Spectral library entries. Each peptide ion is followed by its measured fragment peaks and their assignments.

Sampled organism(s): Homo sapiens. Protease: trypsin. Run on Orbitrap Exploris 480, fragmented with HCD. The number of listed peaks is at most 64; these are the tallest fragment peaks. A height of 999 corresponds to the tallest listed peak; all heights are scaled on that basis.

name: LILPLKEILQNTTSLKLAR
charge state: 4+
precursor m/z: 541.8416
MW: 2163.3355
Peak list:
peak(120.081, 999)
peak(121.884, 68)
peak(129.102, 318)
peak(130.087, 78)
peak(136.076, 358)
peak(147.113, 69)
peak(157.135, 67)
peak(158.093, 78) = y1-17
peak(161.093, 98)
peak(167.645, 58)
peak(169.098, 67)
peak(169.133, 74)
peak(175.120, 163) = y1
peak(183.149, 213)
peak(187.072, 179)
peak(199.181, 426) = a2
peak(204.099, 164)
peak(216.099, 66)
peak(227.176, 284) = b2
peak(228.135, 172)
peak(228.450, 295)
peak(228.482, 816)
peak(229.082, 139)
peak(251.148, 59)
peak(266.260, 55)
peak(281.779, 60)
peak(283.145, 265)
peak(286.146, 51)
peak(315.128, 302)
peak(341.216, 135)
peak(359.592, 57)
peak(386.704, 80)
peak(390.125, 58)
peak(414.199, 158)
peak(496.284, 68) = y13(3+)
peak(502.308, 102) = y9(2+)
peak(525.274, 86)
peak(557.812, 90) = y10-17(2+)
peak(573.327, 72)
peak(609.036, 98) = y16(3+)
peak(613.358, 91)
peak(655.323, 75)
peak(687.456, 115) = y6
peak(763.950, 78)
peak(788.505, 135) = y7
peak(807.984, 79) = y14(2+)
peak(852.408, 66)
peak(889.549, 70) = y8
peak(1003.594, 102) = y9
peak(1172.258, 110)
peak(2011.914, 75)
Match confidence: secure

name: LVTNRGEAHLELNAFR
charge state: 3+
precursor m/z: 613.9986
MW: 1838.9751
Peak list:
peak(120.081, 589) = F immonium
peak(129.102, 264)
peak(130.086, 56)
peak(136.076, 154)
peak(147.113, 83)
peak(159.113, 999)
peak(175.119, 219) = y1
peak(185.165, 266) = a2
peak(187.108, 237)
peak(201.124, 85)
peak(213.160, 60) = b2
peak(215.139, 62)
peak(223.155, 56)
peak(228.453, 66)
peak(228.485, 72)
peak(229.118, 94)
peak(249.123, 160)
peak(251.150, 93)
peak(253.093, 74)
peak(272.171, 112)
peak(277.118, 196)
peak(342.203, 60)
peak(382.246, 101)
peak(475.761, 357)
peak(489.759, 222) = b9(2+)
peak(497.274, 67)
peak(500.274, 87) = y8(2+)
peak(507.267, 97) = y4
peak(511.223, 58)
peak(544.320, 163)
peak(546.306, 78) = b10(2+)
peak(567.761, 80)
peak(608.322, 51) = precursor-17(3+)
peak(610.820, 129) = b11(2+)
peak(620.350, 225) = y5
peak(624.298, 80)
peak(633.310, 132)
peak(634.327, 69)
peak(681.346, 61)
peak(689.855, 147)
peak(697.348, 65)
peak(705.820, 118)
peak(738.362, 65)
peak(745.379, 129)
peak(748.367, 52)
peak(749.393, 405) = y6
peak(753.370, 56)
peak(754.372, 66)
peak(770.414, 163) = b7
peak(771.397, 143)
peak(805.909, 87) = y14-17(2+)
peak(813.461, 71) = a8
peak(814.420, 328) = y14(2+)
peak(815.467, 288)
peak(816.456, 61)
peak(818.900, 77)
peak(827.903, 157)
peak(841.453, 379) = b8
peak(862.478, 370) = y7
peak(863.953, 103) = y15(2+)
peak(864.457, 165) = y15(2+) 13C
peak(886.512, 131)
peak(908.447, 75)
peak(978.512, 93) = b9
Match confidence: secure

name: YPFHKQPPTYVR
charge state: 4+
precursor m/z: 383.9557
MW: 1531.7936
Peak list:
peak(120.081, 85) = F immonium
peak(129.102, 60)
peak(136.076, 999) = Y immonium
peak(143.118, 19)
peak(147.044, 68)
peak(147.113, 19)
peak(158.093, 28) = y1-17
peak(175.119, 163) = y1
peak(181.097, 21)
peak(209.092, 20)
peak(212.139, 21)
peak(217.133, 84)
peak(228.459, 75)
peak(228.491, 25)
peak(232.139, 28)
peak(233.128, 24) = a2
peak(235.144, 33)
peak(239.095, 19)
peak(251.151, 20)
peak(255.645, 22)
peak(257.162, 40) = y2-17
peak(266.162, 36) = int(HK)
peak(274.187, 171) = y2
peak(285.134, 43) = int(FH)
peak(285.483, 26)
peak(287.150, 24)
peak(310.670, 21)
peak(311.169, 22)
peak(319.672, 52)
peak(345.690, 31)
peak(354.204, 18)
peak(357.701, 60) = y6-18(2+)
peak(359.687, 18)
peak(366.705, 28) = y6(2+)
peak(368.199, 65)
peak(376.210, 19)
peak(379.725, 31)
peak(382.186, 37) = int(PFH)
peak(392.209, 27)
peak(394.216, 38)
peak(401.707, 18)
peak(409.719, 19)
peak(411.725, 38)
peak(413.228, 25) = int(FHK)
peak(437.251, 245) = y3
peak(449.733, 24) = b7(2+)
peak(451.249, 28)
peak(456.255, 43)
peak(520.286, 28) = y4-18
peak(523.280, 20)
peak(538.299, 75) = y4
peak(541.287, 40) = int(FHKQ)
peak(548.284, 27)
peak(554.300, 22)
peak(596.324, 22)
peak(617.340, 74) = y5-18
peak(619.332, 20)
peak(620.328, 27)
peak(635.350, 65) = y5
peak(638.341, 37) = int(PFHKQ)
peak(685.380, 19)
peak(714.393, 73) = y6-18
peak(732.402, 43) = y6
peak(843.455, 20)
Match confidence: secure